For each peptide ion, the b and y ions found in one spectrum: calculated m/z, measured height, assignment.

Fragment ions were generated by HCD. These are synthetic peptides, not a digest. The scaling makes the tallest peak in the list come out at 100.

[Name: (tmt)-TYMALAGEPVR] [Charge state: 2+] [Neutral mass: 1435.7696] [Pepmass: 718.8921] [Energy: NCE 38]
Ion m/z;RelativeIntensity;assignment
175.119;77.0;y(1)
274.187;2.0;y(2)
331.218;49.0;b(1)
371.240;100.0;y(3)
494.281;36.0;b(2)
500.283;2.0;y(4)
557.304;12.0;y(5)
625.322;37.0;b(3)
628.341;15.0;y(6)
696.359;59.0;b(4)
741.425;11.0;y(7)
809.443;32.0;b(5)
812.462;18.0;y(8)
880.480;16.0;b(6)
937.501;18.0;b(7)
943.503;13.0;y(9)
1066.544;19.0;b(8)
1106.566;14.0;y(10)
1163.597;3.0;b(9)
1262.665;3.0;b(10)
$$$$

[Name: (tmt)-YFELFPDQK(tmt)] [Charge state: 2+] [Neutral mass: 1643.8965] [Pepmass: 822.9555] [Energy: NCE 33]
Ion m/z;RelativeIntensity;assignment
358.711;1.0;y(4)^2
376.276;18.0;y(1)
393.234;44.0;b(1)
432.245;1.0;y(5)^2
504.334;100.0;y(2)
540.302;19.0;b(2)
619.361;5.0;y(3)
669.345;54.0;b(3)
716.414;91.0;y(4)
782.429;52.0;b(4)
863.482;30.0;y(5)
929.497;42.0;b(5)
976.567;12.0;y(6)
1105.609;7.0;y(7)
1141.577;19.0;b(7)
1252.677;10.0;y(8)
1269.635;1.0;b(8)
$$$$

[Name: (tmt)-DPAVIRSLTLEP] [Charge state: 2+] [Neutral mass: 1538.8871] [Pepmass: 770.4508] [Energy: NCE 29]
Ion m/z;RelativeIntensity;assignment
116.071;7.0;y(1)
345.197;71.0;b(1)
441.274;4.0;b(6)^2
513.287;2.0;b(3)
541.332;2.0;b(8)^2
591.856;4.0;b(9)^2
612.355;6.0;b(4)
648.398;12.0;b(10)^2
712.919;100.0;b(11)^2
725.440;3.0;b(5)
815.462;2.0;y(7)
928.546;2.0;y(8)
1027.615;1.0;y(9)
1081.657;2.0;b(8)
1098.652;2.0;y(10)
1195.704;35.0;y(11)
1295.788;1.0;b(10)
1424.831;2.0;b(11)
$$$$

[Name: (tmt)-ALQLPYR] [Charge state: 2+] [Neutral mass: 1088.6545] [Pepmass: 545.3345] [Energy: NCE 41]
Ion m/z;RelativeIntensity;assignment
175.119;78.0;y(1)
301.207;30.0;b(1)
338.182;4.0;y(2)
414.291;34.0;b(2)
435.235;22.0;y(3)
542.350;100.0;b(3)
548.319;9.0;y(4)
655.434;49.0;b(4)
676.378;7.0;y(5)
789.462;15.0;y(6)
$$$$

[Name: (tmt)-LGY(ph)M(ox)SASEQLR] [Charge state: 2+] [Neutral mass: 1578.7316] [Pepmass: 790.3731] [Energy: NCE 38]
Ion m/z;RelativeIntensity;assignment
175.119;100.0;y(1)
288.203;20.0;y(2)
343.254;82.0;b(1)
400.276;32.0;b(2)
416.262;52.0;y(3)
545.304;19.0;y(4)
632.336;20.0;y(5)
643.305;26.0;b(3)
703.373;40.0;y(6)
877.373;4.0;b(5)
948.410;5.0;b(6)
1035.442;2.0;b(7)
1164.485;4.0;b(8)
1237.492;4.0;y(10)
1292.543;5.0;b(9)
$$$$

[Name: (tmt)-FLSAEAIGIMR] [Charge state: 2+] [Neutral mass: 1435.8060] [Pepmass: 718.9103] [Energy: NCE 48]
Ion m/z;RelativeIntensity;assignment
175.119;100.0;y(1)
306.159;19.0;y(2)
377.239;83.0;b(1)
419.243;7.0;y(3)
476.265;17.0;y(4)
490.323;37.0;b(2)
577.355;42.0;b(3)
589.349;7.0;y(5)
648.392;38.0;b(4)
660.386;26.0;y(6)
777.434;76.0;b(5)
789.429;4.0;y(7)
848.472;37.0;b(6)
860.466;5.0;y(8)
947.498;8.0;y(9)
961.556;5.0;b(7)
1018.577;6.0;b(8)
1060.582;5.0;y(10)
$$$$

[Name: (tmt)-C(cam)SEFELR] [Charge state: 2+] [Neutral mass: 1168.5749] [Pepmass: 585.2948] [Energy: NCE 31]
Ion m/z;RelativeIntensity;assignment
175.119;36.0;y(1)
288.203;100.0;y(2)
390.201;10.0;b(1)
477.233;3.0;b(2)
564.314;18.0;y(4)
606.275;32.0;b(3)
693.357;2.0;y(5)
753.344;23.0;b(4)
780.389;10.0;y(6)
882.386;99.0;b(5)
995.471;17.0;b(6)
$$$$

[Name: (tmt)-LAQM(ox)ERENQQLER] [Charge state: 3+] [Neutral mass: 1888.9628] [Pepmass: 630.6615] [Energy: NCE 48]
Ion m/z;RelativeIntensity;assignment
175.119;100.0;y(1)
304.162;13.0;y(2)
343.254;44.0;b(1)
414.291;47.0;b(2)
417.246;11.0;y(3)
536.778;5.0;y(8)^2
542.350;30.0;b(3)
545.304;8.0;y(4)
601.300;4.0;y(9)^2
673.363;6.0;y(5)
787.406;10.0;y(6)
916.448;9.0;y(7)
$$$$

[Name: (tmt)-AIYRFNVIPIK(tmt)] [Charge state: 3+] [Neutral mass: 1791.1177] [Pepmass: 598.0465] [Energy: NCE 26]
Ion m/z;RelativeIntensity;assignment
293.710;23.0;y(3)^2
301.207;4.0;b(1)
350.252;6.0;y(4)^2
367.232;11.0;b(4)^2
376.276;10.0;y(1)
414.291;4.0;b(2)
489.360;3.0;y(2)
497.787;6.0;b(6)^2
547.321;19.0;b(7)^2
586.413;100.0;y(3)
603.863;85.0;b(8)^2
652.390;3.0;b(9)^2
689.924;4.0;y(9)^2
699.497;10.0;y(4)
708.932;7.0;b(10)^2
746.466;8.0;y(10)^2
798.565;2.0;y(5)
1093.636;3.0;b(7)
1206.720;11.0;b(8)
$$$$

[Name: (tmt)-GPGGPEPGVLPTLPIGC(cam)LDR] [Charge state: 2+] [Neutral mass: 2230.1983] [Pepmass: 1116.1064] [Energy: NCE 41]
Ion m/z;RelativeIntensity;assignment
175.119;97.0;y(1)
287.192;95.0;b(1)
290.146;10.0;y(2)
384.244;11.0;b(2)
403.230;8.0;y(3)
441.266;55.0;b(3)
498.287;88.0;b(4)
563.261;9.0;y(4)
595.340;11.0;b(5)
620.282;25.0;y(5)
724.383;100.0;b(6)
733.366;5.0;y(6)
821.435;9.0;b(7)
830.419;51.0;y(7)
878.457;46.0;b(8)
943.503;14.0;y(8)
977.525;40.0;b(9)
1044.551;5.0;y(9)
1090.609;26.0;b(10)
1141.603;52.0;y(10)
1254.688;14.0;y(11)
1288.710;5.0;b(12)
1353.756;3.0;y(12)
1401.794;2.0;b(13)
1410.777;5.0;y(13)
1507.830;29.0;y(14)
$$$$

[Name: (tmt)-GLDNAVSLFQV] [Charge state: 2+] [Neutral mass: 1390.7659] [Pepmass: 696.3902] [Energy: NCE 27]
Ion m/z;RelativeIntensity;assignment
246.145;54.0;y(2)
393.213;32.0;y(3)
400.276;2.0;b(2)
506.297;3.0;y(4)
515.303;8.0;b(3)
593.329;7.0;y(5)
629.346;10.0;b(4)
700.383;39.0;b(5)
799.451;73.0;b(6)
886.483;64.0;b(7)
999.567;100.0;b(8)
1146.636;77.0;b(9)
$$$$

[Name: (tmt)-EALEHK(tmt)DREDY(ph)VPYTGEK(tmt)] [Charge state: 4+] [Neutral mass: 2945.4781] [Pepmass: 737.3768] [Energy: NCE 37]
Ion m/z;RelativeIntensity;assignment
332.197;3.0;y(4)^2
359.213;5.0;b(1)
376.276;29.0;y(1)
405.221;2.0;b(5)^2
413.729;1.0;y(5)^2
430.250;4.0;b(2)
462.255;18.0;y(6)^2
479.945;6.0;b(8)^3
505.318;16.0;y(2)
522.960;6.0;b(9)^3
543.334;4.0;b(3)
561.302;97.0;b(10)^3
562.340;67.0;y(3)
583.850;5.0;b(6)^2
641.364;24.0;b(7)^2
642.312;100.0;b(11)^3
663.387;89.0;y(4)
672.377;11.0;b(4)
675.335;74.0;b(12)^3
707.685;25.0;b(13)^3
719.414;2.0;b(8)^2
759.044;5.0;y(14)^3
762.040;18.0;b(14)^3
783.936;1.0;b(9)^2
795.722;3.0;b(15)^3
809.435;3.0;b(5)
814.730;2.0;b(16)^3
826.451;22.0;y(5)
833.390;8.0;y(11)^2
841.449;19.0;b(10)^2
857.744;2.0;b(17)^3
890.903;1.0;y(12)^2
923.504;47.0;y(6)
962.964;21.0;b(11)^2
1012.498;19.0;b(12)^2
1022.572;2.0;y(7)
1142.556;2.0;b(14)^2
1265.602;3.0;y(8)
1281.720;1.0;b(7)
$$$$